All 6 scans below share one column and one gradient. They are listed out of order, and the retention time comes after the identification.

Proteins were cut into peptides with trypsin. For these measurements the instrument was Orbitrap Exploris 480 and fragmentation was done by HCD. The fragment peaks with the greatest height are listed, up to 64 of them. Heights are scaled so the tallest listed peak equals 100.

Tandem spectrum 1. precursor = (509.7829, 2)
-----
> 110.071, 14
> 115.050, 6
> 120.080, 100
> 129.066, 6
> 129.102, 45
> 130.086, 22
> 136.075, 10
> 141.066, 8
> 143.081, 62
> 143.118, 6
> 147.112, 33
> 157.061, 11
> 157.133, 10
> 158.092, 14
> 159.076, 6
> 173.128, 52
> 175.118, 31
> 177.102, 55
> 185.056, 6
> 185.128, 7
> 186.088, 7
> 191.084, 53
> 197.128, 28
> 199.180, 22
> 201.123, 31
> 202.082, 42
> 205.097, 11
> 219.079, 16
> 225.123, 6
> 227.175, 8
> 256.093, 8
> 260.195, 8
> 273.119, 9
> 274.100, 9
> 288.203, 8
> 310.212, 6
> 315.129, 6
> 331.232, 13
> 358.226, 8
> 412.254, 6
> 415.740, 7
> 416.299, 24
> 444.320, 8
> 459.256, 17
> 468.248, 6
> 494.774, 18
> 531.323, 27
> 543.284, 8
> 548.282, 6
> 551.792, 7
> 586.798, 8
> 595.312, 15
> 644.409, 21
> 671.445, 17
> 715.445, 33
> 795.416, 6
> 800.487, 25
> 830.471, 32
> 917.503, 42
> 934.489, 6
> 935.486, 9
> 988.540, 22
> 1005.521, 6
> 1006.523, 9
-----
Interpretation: SMEGAVLALK
Est. probability: 0.99
Runners-up: none found
What each peak is: {"147.112": "y1", "260.195": "y2", "331.232": "y3", "444.320": "y4", "671.445": "y7", "800.487": "y8", "219.079": "b2", "129.102": "y1-H2O", "130.086": "y1-NH3", "191.084": "a2"}
Retention time: 36.4 min

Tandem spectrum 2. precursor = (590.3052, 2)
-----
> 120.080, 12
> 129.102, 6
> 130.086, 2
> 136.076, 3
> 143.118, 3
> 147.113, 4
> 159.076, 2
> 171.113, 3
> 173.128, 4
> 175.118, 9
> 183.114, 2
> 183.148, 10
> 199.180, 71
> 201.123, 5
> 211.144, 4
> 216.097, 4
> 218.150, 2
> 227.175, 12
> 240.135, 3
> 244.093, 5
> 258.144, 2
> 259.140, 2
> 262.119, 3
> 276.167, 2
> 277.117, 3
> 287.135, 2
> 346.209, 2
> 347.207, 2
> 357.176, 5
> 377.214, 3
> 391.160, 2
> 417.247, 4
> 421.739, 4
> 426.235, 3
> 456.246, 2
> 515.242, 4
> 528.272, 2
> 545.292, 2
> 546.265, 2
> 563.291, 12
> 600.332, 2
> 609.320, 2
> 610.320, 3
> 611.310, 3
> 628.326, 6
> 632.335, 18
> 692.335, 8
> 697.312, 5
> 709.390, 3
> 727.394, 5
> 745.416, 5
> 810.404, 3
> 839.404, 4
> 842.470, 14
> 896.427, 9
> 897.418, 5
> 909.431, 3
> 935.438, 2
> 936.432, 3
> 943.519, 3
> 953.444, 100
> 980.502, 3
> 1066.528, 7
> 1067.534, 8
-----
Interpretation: LIGGFEWTTR
Est. probability: 0.90
Runners-up: none found
What each peak is: {"175.118": "y1", "276.167": "y2", "377.214": "y3", "563.291": "y4", "692.335": "y5", "839.404": "y6", "896.427": "y7", "953.444": "y8", "1066.528": "y9", "227.175": "b2", "259.140": "y2-NH3", "546.265": "y4-NH3", "935.438": "y8-H2O", "199.180": "a2", "143.118": "internal IG-CO", "171.113": "internal IG", "262.119": "internal GGF", "277.117": "internal FE", "391.160": "internal GGFE", "120.080": "imm(F)", "1067.534": "y9 isotope"}
Retention time: 41.8 min

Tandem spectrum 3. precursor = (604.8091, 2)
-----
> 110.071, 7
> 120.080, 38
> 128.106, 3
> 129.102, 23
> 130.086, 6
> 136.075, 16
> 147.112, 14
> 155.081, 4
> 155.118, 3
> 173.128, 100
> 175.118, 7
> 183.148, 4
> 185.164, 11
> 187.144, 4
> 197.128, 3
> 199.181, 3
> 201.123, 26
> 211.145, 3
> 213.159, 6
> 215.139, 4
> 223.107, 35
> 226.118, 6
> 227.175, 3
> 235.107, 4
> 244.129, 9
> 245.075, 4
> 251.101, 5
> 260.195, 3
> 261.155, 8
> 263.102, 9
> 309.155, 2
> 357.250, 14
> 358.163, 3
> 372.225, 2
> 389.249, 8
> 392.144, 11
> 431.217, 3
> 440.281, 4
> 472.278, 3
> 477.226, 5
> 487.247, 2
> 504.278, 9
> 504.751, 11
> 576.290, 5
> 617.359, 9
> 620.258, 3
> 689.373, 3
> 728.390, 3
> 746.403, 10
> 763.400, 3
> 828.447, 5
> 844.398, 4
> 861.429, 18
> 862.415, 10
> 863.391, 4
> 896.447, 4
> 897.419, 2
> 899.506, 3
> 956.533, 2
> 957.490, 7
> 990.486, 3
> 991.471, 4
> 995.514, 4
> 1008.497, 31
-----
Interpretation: SIFDEIDKNK
Est. probability: 0.99
Runners-up: none found
What each peak is: {"147.112": "y1", "261.155": "y2", "389.249": "y3", "504.278": "y4", "617.359": "y5", "746.403": "y6", "861.429": "y7", "431.217": "y7^2", "1008.497": "y8", "504.751": "y8^2", "201.123": "b2", "129.102": "y1-H2O", "130.086": "y1-NH3", "244.129": "y2-NH3", "372.225": "y3-NH3", "487.247": "y4-NH3", "728.390": "y6-H2O", "844.398": "y7-NH3", "990.486": "y8-H2O", "991.471": "y8-NH3", "173.128": "a2", "235.107": "internal FD-CO", "245.075": "internal DE", "263.102": "internal FD", "392.144": "internal FDE", "120.080": "imm(F)"}
Retention time: 33.9 min

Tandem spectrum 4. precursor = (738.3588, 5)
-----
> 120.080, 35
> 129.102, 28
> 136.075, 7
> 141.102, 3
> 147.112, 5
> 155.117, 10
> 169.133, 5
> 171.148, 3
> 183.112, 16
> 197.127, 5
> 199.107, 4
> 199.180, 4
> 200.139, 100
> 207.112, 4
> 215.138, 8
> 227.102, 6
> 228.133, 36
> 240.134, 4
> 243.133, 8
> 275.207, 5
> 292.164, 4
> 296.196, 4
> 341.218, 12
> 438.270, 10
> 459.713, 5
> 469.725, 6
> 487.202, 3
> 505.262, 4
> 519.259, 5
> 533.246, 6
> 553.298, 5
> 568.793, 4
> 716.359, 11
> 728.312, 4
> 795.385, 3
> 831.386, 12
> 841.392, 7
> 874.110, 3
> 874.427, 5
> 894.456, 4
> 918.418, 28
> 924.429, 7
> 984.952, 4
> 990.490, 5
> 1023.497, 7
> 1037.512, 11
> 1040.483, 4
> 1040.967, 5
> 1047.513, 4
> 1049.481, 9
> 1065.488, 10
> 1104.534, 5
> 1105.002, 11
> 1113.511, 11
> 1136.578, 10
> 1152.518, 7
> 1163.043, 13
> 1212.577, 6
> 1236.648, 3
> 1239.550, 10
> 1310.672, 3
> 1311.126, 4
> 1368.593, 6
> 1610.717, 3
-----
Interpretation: NLLEDEKPEPVVVQEETKEIESSFSDYDYKK
Est. probability: 0.99
Runners-up: none found
What each peak is: {"147.112": "y1", "275.207": "y2", "438.270": "y3", "553.298": "y4", "716.359": "y5", "831.386": "y6", "918.418": "y7", "459.713": "y7^2", "1065.488": "y8", "533.246": "y8^2", "1152.518": "y9", "1239.550": "y10", "1368.593": "y11", "1610.717": "y13", "984.952": "y16^2", "1049.481": "y17^2", "1113.511": "y18^2", "1163.043": "y19^2", "1212.577": "y20^2", "228.133": "b2", "341.218": "b3", "129.102": "y1-H2O", "1040.967": "y17-NH3^2", "1105.002": "y18-NH3^2", "200.139": "a2", "169.133": "internal PV-CO", "197.127": "internal PV", "199.107": "internal PE-CO", "215.138": "internal LE-CO", "227.102": "internal PE", "243.133": "internal LE", "292.164": "internal YK", "296.196": "internal PVV", "487.202": "internal LEDE", "120.080": "imm(F)", "136.075": "imm(Y)"}
Retention time: 46.1 min

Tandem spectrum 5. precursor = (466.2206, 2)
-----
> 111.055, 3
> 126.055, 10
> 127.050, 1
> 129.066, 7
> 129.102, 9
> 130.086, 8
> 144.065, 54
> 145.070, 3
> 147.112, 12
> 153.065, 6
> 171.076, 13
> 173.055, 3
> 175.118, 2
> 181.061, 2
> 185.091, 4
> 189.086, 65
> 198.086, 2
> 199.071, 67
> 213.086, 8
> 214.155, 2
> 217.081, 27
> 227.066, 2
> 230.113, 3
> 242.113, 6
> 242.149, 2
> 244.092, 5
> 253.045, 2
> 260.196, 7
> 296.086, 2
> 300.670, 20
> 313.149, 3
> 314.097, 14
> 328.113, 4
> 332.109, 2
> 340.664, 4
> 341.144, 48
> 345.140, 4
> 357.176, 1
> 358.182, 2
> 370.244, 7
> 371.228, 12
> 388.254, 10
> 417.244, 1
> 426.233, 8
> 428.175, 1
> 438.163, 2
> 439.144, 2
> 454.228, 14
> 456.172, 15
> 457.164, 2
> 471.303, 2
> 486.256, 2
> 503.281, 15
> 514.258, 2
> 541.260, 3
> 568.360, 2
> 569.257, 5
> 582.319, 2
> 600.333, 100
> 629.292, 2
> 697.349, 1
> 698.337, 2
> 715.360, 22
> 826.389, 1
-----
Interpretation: DTDPDQIK
Est. probability: 0.99
Runners-up: none found
What each peak is: {"147.112": "y1", "260.196": "y2", "388.254": "y3", "503.281": "y4", "600.333": "y5", "300.670": "y5^2", "715.360": "y6", "358.182": "y6^2", "217.081": "b2", "332.109": "b3", "129.102": "y1-H2O", "130.086": "y1-NH3", "370.244": "y3-H2O", "371.228": "y3-NH3", "486.256": "y4-NH3", "582.319": "y5-H2O", "697.349": "y6-H2O", "698.337": "y6-NH3", "199.071": "b2-H2O", "314.097": "b3-H2O", "189.086": "a2", "185.091": "internal DP-CO", "213.086": "internal DP", "214.155": "internal QI-CO", "242.149": "internal QI", "244.092": "internal DQ", "328.113": "internal DPD", "341.144": "internal PDQ", "357.176": "internal DQI", "454.228": "internal PDQI", "456.172": "internal DPDQ"}
Retention time: 16.1 min

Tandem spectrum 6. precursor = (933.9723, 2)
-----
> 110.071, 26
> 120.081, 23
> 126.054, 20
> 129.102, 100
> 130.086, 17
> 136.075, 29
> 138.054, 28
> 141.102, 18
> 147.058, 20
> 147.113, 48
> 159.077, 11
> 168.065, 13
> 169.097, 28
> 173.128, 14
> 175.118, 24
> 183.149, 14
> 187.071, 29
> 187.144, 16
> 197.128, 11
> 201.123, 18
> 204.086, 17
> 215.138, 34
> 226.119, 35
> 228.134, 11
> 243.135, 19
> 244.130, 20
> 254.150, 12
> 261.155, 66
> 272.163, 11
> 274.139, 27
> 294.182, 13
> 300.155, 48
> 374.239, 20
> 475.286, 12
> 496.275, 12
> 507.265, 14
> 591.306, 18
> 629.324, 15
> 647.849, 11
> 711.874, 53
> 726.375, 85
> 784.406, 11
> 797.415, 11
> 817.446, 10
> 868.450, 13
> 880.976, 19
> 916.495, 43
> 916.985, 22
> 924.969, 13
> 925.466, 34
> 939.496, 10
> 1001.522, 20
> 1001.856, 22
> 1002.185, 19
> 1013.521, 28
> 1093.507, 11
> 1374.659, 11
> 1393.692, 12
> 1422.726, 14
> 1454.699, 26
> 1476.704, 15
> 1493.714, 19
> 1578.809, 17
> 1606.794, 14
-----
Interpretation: EGLLTDDERYSLTINK
Est. probability: 0.99
Runners-up: none found
What each peak is: {"147.113": "y1", "261.155": "y2", "374.239": "y3", "475.286": "y4", "1454.699": "y12", "784.406": "y13^2", "187.071": "b2", "300.155": "b3", "1493.714": "b13", "1606.794": "b14", "129.102": "y1-H2O", "130.086": "y1-NH3", "244.130": "y2-NH3", "496.275": "b5-H2O", "1374.659": "b12-H2O", "159.077": "a2", "272.163": "a3", "1578.809": "a14", "924.969": "precursor-H2O^2", "925.466": "precursor-NH3^2", "136.075": "imm(Y)"}
Retention time: 37.0 min